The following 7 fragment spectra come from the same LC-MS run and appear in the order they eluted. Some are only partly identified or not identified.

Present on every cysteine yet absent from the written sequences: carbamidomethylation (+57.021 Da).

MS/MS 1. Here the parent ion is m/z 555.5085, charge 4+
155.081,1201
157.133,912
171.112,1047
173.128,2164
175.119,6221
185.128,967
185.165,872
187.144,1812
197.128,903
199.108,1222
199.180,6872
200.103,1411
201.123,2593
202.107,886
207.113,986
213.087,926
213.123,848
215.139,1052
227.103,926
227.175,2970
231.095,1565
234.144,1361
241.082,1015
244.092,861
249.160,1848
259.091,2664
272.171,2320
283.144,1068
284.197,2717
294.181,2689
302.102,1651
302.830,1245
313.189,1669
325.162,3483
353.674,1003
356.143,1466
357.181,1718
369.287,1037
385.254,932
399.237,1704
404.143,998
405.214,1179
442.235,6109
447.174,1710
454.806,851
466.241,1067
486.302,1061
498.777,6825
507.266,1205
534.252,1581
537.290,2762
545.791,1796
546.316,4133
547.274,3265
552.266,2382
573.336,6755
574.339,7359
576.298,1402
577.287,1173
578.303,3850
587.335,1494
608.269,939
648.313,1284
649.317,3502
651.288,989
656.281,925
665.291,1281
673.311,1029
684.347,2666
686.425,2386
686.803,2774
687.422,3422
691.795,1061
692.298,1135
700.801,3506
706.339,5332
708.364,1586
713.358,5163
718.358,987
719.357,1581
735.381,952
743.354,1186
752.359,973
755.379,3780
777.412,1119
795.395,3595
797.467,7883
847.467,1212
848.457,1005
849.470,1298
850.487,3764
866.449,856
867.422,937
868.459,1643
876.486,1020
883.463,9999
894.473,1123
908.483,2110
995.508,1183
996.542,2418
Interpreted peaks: 294.181: y2 +FK, 552.266: y4 +EE, 649.317: y5 +P, 325.162: y5²⁺, 706.339: y6 +G, 353.674: y6²⁺, 608.269: b10²⁺, 665.291: b12²⁺ +GG, 700.801: b13²⁺ +A, 405.214: y3-H2O, 534.252: y4-H2O, 656.281: b12-H2O²⁺, 691.795: b13-H2O²⁺, 692.298: b13-NH3²⁺
ID: ASFNHFDKDH(ox)GGALGPEEFK (20%); else ASFNH(ox)FDKDHGGALGPEEFK (20%); else something unlisted (60%)

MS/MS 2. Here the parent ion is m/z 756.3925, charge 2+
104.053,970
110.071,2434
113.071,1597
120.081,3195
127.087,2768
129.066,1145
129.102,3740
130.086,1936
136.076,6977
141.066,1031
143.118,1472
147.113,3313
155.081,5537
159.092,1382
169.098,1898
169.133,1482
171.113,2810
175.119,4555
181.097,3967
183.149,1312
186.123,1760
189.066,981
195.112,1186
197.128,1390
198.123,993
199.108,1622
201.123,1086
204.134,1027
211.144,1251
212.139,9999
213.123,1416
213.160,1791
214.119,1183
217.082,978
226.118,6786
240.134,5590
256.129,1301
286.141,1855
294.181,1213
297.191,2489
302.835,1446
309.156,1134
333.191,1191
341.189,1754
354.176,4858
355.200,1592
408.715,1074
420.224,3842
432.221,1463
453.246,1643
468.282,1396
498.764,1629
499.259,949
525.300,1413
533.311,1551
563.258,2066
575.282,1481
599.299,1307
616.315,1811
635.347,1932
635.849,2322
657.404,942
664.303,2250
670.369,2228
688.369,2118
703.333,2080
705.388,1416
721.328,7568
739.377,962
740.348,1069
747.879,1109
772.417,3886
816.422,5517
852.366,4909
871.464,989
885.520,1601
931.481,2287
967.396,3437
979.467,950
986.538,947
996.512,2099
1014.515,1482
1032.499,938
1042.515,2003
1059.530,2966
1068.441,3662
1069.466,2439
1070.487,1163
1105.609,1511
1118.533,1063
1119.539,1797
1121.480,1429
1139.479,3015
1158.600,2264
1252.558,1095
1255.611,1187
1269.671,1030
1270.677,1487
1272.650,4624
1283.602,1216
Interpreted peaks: 147.113: y1 +K, 333.191: y2 +W, 420.224: y3 +S, 533.311: y4 +I, 670.369: y5 +H, 931.481: y7 +NF, 1059.530: y8 +Q, 1158.600: y9 +V, 1272.650: y10 +N, 141.066: b1 +(+26)-N, 240.134: b2 +V, 354.176: b3 +N, 453.246: b4 +V, 979.467: b8, 129.102: y1-H2O, 130.086: y1-NH3, 1042.515: y8-NH3, 1255.611: y10-NH3, 113.071: a1, 212.139: a2, 747.879: precursor-NH3²⁺, 110.071: imm. H, 120.081: imm. F, 159.092: imm. W
ID: (+26)-NVNVQNFHISWK (90%)
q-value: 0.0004
Source protein: Alpha-actinin-4 (Actn4, P57780)

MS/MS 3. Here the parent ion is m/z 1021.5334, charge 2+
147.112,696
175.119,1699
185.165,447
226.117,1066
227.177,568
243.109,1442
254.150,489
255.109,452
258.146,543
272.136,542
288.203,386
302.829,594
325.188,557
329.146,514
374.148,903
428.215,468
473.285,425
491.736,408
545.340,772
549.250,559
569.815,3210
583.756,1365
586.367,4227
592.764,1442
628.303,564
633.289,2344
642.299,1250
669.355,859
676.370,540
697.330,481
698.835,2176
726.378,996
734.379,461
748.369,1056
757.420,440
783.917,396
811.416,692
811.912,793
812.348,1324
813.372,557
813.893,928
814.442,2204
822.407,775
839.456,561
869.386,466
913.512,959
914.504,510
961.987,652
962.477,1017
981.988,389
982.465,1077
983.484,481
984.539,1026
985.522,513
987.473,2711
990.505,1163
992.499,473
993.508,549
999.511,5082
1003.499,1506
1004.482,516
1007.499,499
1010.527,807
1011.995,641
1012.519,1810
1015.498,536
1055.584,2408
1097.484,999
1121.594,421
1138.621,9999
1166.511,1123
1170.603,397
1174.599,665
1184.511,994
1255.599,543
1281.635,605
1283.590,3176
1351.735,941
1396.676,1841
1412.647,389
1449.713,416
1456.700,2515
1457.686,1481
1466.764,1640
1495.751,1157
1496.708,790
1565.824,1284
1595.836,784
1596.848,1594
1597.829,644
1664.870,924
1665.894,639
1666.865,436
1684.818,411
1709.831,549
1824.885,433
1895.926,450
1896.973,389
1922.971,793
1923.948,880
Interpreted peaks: 175.119: y1 +R, 288.203: y2 +I, 473.285: y4 +AN, 586.367: y5 +I, 984.539: y9, 1055.584: y10 +A, 1170.603: y11 +D, 1449.713: y13 +QE(na), 822.407: y15²⁺ +PP, 227.177: b2 +IL, 987.473: b9, 1456.700: b14, 813.893: y15-NH3²⁺, 1012.519: precursor-H2O²⁺
ID: ILATPPQEDAPSVDIANIR and a sodium ion in place of a proton (+21.982 Da), position not fixed by the fragments (90%)
Source protein: Transketolase (Tkt, P40142)

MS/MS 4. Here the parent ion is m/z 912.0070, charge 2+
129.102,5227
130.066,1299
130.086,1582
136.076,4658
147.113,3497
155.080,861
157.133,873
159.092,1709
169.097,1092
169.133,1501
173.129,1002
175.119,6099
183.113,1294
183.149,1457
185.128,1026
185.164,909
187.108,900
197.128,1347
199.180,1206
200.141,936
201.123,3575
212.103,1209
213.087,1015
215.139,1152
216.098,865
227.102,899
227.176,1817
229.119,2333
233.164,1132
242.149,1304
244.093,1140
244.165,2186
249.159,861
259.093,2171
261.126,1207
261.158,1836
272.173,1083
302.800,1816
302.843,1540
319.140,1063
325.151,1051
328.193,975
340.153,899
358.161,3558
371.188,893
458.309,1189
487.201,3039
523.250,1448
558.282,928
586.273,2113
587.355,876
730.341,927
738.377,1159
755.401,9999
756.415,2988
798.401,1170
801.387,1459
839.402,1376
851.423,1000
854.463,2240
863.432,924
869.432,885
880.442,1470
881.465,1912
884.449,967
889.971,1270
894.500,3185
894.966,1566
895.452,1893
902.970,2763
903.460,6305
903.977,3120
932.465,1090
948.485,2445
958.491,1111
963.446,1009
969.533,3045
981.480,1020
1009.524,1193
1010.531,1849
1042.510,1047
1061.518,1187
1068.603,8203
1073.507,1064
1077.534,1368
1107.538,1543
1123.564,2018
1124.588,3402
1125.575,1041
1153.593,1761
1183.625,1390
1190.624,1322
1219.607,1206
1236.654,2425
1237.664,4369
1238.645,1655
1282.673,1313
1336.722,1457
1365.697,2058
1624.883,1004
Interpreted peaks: 175.119: y1 +R, 458.309: y4 +LLG, 587.355: y5 +E, 969.533: y9, 1068.603: y10 +V, 1183.625: y11 +D, 1624.883: y16, 755.401: b7, 854.463: b8 +V, 1236.654: b12, 1365.697: b13 +E, 328.193: y3-NH3, 738.377: b7-NH3, 272.173: a2, 242.149: internal GAI
ID: (ac)-RTGAIVDVPVGEELLGR (35%); else something unlisted (65%)

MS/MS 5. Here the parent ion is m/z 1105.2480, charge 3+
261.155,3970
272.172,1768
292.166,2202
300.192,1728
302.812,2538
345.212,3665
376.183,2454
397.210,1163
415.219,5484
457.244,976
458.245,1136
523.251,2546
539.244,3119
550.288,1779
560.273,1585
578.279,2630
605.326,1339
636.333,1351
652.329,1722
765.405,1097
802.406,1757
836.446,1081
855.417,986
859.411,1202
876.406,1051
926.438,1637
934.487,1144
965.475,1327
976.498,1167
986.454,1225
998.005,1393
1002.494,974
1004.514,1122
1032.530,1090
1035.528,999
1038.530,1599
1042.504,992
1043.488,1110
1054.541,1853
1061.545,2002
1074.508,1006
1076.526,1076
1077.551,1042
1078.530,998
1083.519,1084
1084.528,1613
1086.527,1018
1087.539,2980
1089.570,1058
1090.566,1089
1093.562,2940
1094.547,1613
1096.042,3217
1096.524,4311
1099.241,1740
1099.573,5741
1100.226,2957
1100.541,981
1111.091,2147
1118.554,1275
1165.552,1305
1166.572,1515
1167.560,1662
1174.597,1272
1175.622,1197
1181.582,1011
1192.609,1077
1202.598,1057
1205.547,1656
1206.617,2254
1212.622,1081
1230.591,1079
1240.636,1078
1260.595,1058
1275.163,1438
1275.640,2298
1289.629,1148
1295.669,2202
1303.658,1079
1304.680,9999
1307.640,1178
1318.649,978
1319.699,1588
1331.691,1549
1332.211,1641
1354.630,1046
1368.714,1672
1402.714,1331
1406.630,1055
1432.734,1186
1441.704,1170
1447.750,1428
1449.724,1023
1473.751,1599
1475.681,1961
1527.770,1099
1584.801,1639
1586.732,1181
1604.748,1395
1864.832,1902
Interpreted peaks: none made
ID: no confident match

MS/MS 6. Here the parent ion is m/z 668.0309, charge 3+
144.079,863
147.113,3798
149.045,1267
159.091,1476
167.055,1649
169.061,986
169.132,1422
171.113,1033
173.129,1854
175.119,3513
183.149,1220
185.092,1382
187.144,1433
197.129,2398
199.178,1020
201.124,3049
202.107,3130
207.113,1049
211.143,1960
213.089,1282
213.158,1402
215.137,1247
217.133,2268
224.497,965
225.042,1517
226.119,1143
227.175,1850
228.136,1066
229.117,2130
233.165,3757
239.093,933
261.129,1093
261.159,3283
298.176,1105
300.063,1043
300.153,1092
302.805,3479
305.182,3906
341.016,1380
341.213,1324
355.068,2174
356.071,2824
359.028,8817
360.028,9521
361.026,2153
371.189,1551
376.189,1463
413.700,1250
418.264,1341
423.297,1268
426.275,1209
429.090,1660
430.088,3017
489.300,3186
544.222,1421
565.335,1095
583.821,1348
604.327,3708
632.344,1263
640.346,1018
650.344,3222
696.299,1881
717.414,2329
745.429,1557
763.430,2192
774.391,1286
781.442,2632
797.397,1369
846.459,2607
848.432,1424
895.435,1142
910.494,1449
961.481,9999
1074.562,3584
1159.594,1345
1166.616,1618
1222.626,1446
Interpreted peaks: 147.113: y1 +K, 305.182: y3 +GT, 418.264: y4 +I, 489.300: y5 +A, 604.327: y6 +D, 717.414: y7 +L, 846.459: y8 +E, 961.481: y9 +D, 1074.562: y10 +I, 300.153: b2 +EK(ac), 371.189: b3 +A, 781.442: b7, 201.124: y4-NH3²⁺, 650.344: b6-H2O, 763.430: b7-H2O, 910.494: b8-H2O, 298.176: internal PSI
ID: EK(ac)APSIIFIDELDAIGTK (55%); else (ac)-EKAPSIIFIDELDAIGTK (20%); else something unlisted (25%)

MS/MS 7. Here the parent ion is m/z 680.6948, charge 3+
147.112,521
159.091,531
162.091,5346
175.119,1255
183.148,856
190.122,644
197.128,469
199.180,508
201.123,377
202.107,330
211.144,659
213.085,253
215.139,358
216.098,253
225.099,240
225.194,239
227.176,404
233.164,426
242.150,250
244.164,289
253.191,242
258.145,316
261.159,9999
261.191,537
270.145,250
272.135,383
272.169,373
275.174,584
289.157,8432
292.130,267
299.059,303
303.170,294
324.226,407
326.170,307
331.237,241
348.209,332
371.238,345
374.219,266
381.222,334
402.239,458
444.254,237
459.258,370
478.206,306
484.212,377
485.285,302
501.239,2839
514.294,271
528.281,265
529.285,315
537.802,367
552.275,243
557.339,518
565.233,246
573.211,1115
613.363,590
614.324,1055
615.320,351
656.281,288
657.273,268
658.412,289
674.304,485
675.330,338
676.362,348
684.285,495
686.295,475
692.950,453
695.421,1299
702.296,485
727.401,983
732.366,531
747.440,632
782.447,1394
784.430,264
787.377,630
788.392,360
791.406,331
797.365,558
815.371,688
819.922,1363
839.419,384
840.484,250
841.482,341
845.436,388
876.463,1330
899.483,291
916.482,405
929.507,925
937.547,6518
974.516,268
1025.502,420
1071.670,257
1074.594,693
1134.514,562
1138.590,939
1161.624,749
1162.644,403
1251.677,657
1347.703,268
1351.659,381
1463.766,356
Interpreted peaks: 175.119: y1 +R, 501.239: y4 +PDN, 614.324: y5 +I, 727.401: y6 +L, 840.484: y7 +L, 937.547: y8 +P, 1074.594: y9 +H, 537.802: y9²⁺, 1161.624: y10 +S, 1347.703: y11 +W, 791.406: y13²⁺ +SF, 819.922: y14²⁺ +G, 289.157: b2 +(+26)-VY, 402.239: b3 +I, 459.258: b4 +G, 552.275: b9²⁺, 876.463: b15²⁺, 272.135: y2-NH3, 484.212: y4-NH3, 529.285: y9-NH3²⁺, 528.281: b5-H2O, 261.159: a2, 183.148: internal PL-CO, 199.180: internal LL-CO, 211.144: internal PL, 213.085: internal PD, 225.099: internal SH, 227.176: internal LL, 258.145: internal IGS, 292.130: internal GSF, 324.226: internal PLL, 326.170: internal IPD, 478.206: internal GSFW, 159.091: imm. W
ID: (+26)-VYIGSFWSHPLLIPDNR (85%); else something unlisted (15%)
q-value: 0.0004

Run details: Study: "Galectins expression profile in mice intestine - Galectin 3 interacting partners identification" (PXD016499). The analysed material came from Mus musculus. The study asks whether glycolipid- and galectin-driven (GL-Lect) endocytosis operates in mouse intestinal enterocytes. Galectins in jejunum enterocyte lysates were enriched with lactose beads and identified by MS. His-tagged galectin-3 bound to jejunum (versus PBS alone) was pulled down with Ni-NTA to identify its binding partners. Conditions of this sample: strain: C57BL/6; material: jejunum enterocytes. Digestion was done with trypsin. For these spectra the fragmentation method was HCD.